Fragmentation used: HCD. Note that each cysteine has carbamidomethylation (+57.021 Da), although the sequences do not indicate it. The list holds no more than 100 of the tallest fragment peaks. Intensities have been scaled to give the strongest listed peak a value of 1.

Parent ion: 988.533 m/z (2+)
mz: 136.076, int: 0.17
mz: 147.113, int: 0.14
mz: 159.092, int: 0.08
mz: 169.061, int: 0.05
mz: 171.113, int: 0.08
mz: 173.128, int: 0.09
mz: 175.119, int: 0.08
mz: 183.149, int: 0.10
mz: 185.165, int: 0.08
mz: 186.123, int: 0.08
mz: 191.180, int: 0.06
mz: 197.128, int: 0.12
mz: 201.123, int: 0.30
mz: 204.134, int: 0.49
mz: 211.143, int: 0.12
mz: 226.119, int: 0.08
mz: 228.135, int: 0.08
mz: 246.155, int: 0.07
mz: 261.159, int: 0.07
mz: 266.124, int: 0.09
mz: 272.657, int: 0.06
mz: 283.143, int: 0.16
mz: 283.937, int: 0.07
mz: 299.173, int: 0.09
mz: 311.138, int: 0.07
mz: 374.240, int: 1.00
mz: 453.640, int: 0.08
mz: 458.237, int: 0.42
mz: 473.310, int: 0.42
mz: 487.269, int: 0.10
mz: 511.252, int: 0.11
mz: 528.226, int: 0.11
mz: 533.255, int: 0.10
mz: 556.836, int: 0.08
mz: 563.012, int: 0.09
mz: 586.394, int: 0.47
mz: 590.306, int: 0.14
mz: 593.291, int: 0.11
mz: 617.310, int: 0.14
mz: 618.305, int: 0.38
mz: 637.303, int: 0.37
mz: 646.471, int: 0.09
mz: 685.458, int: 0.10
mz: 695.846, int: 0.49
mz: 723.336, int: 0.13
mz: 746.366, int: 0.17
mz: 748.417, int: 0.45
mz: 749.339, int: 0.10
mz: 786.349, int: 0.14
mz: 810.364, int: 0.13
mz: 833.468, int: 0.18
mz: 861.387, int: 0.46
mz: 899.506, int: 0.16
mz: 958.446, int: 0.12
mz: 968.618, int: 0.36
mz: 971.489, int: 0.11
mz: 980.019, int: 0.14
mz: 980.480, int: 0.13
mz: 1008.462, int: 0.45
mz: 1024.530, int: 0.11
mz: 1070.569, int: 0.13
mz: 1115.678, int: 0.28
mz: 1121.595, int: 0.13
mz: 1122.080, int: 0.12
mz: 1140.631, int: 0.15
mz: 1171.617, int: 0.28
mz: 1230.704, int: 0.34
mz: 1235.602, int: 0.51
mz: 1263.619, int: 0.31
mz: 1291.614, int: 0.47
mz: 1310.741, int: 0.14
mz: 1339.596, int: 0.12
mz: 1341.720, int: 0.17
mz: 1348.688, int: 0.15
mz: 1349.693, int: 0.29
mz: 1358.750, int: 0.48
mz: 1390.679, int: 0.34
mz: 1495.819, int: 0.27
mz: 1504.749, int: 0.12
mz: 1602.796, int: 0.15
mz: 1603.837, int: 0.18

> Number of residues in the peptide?
The peptide is 18 residues long.

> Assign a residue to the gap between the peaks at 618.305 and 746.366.
The gap amounts to 128.061; the matching residue is glutamine (Q) at residue mass 128.059.

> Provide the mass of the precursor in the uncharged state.
That works out to 1975.051 Da: (m/z − 1.00728) × 2.

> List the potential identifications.
- FYGLHQDFPSVVLVGLGK 99%

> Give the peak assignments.
374.240 y4 | 695.846 b12^2 | 204.134 y2 | 1358.750 y13 | 586.394 y6 | 1291.614 b11 | 861.387 b7 | 1008.462 b8 | 748.417 y14^2 | 473.310 y5 | 618.305 b5 | 637.303 b11-H2O^2 | 968.618 y10 | 1230.704 y12 | 1390.679 b12 | 1263.619 a11 | 1115.678 y11 | 1495.819 y14 | 833.468 y16^2 | 1341.720 y13-NH3 | 746.366 b6 | 136.076 immonium Y | 283.143 a2 | 980.019 precursor-NH3^2 | 590.306 a5 | 147.113 y1 | 685.458 y7 | 266.124 int HQ | 186.123 y2-H2O | 171.113 int GL | 228.135 int GLG | 311.138 b2

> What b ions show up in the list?
b2, b5, b6, b7, b8, b11 and b12.

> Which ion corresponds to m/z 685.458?
Peak m/z 685.458 -> y7: the last 7 residues (VLVGLGK), charge 1+.

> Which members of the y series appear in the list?
y1, y2, y4, y5, y6, y7, y10, y11, y12, y13, y14 and y16.